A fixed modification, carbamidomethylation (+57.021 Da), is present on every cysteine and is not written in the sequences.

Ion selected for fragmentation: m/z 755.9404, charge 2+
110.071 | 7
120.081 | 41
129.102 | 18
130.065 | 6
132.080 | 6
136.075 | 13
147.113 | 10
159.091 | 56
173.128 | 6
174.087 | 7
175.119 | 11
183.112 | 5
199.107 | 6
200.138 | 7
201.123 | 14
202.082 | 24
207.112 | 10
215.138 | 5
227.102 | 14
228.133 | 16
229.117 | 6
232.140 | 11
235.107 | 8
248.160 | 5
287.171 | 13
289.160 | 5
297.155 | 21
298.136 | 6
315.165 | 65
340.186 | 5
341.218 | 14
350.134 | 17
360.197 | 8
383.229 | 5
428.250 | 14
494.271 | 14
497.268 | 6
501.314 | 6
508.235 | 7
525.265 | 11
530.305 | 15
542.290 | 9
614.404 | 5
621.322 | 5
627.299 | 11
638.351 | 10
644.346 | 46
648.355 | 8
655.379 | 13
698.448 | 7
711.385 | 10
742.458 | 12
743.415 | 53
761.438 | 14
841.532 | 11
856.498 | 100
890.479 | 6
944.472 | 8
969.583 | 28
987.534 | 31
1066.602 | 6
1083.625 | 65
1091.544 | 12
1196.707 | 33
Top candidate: NSLLNILVNGLQGR
Certainty: confident, 99%
Modified residues: none; Elemental formula: C65H115N21O20; Calculated mass: 1509.8627 Da; Matched intensity: 60%; Measured neutral mass: 1509.866 Da; Stretches of unproven order: N1-S2, G10-L11
Peak labels: 175.119 (y1); 232.140 (y2); 360.197 (y3); 530.305 (y5); 644.346 (y6); 743.415 (y7); 856.498 (y8); 969.583 (y9); 1083.625 (y10); 1196.707 (y11); 202.082 (b2); 315.165 (b3); 428.250 (b4); 542.290 (b5); 655.379 (b6); 1066.602 (y10-NH3); 297.155 (b3-H2O); 298.136 (b3-NH3); 525.265 (b5-NH3); 638.351 (b6-NH3); 174.087 (a2); 287.171 (a3); 173.128 (internal-SL-CO); 183.112 (internal-SL-H2O); 200.138 (internal-LN-CO); 201.123 (internal-SL); 228.133 (internal-LN); 341.218 (internal-LLN)
Probably co-isolated: KLDMIVDEFWPEISEAITK (3+), giving 147.113 (y1); 248.160 (y2); 648.355 (y6); 761.438 (y7); 890.479 (y8); 944.472 (b8); 987.534 (y9); 1091.544 (b9)

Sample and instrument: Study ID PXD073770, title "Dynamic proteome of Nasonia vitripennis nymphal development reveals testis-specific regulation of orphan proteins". Organism of origin: Nasonia vitripennis. The protease used was trypsin. Analysis was carried out on Q Exactive HF.